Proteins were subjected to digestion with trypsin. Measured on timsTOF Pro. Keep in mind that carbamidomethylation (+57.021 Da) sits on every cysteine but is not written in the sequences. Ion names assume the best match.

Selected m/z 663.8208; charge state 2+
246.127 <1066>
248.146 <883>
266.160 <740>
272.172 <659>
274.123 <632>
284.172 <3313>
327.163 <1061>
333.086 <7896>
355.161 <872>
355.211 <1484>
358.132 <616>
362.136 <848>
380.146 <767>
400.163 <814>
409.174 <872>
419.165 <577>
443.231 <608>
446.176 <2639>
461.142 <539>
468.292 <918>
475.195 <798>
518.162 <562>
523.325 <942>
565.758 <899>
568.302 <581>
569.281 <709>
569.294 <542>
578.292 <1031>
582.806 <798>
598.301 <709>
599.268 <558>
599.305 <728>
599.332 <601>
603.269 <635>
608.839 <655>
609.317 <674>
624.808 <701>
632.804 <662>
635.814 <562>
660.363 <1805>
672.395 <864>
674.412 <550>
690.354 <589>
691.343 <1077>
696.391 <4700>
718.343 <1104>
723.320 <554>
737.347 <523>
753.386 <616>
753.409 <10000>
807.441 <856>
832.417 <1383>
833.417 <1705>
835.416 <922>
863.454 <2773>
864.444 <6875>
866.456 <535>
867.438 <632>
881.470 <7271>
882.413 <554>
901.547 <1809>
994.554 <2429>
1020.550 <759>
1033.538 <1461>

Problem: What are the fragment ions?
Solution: 753.41 y7, 333.09 b3, 881.47 y8, 864.44 y8-17, 696.39 y6, 284.17 y2, 446.18 b4, 994.55 y9, 355.21 y3, 246.13 int CI-28, 468.29 y4, 266.16 y2-18, 569.28 y10-17^2, 274.12 int CI, 599.33 y5

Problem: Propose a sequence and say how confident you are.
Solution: GDCIQGPMLAHK
Confidence in the match: very strong

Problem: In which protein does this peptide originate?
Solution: Dihydrolipoyl dehydrogenase (EDS130_LOCUS2753, A0A813Q0M6, Adineta ricciae), residues 355 to 366; the same sequence is also encoded elsewhere (other genes: 21).

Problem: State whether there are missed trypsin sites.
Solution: No, none.

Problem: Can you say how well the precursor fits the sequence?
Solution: The calculated value is m/z 663.8183, and the resulting error is +3.8 ppm.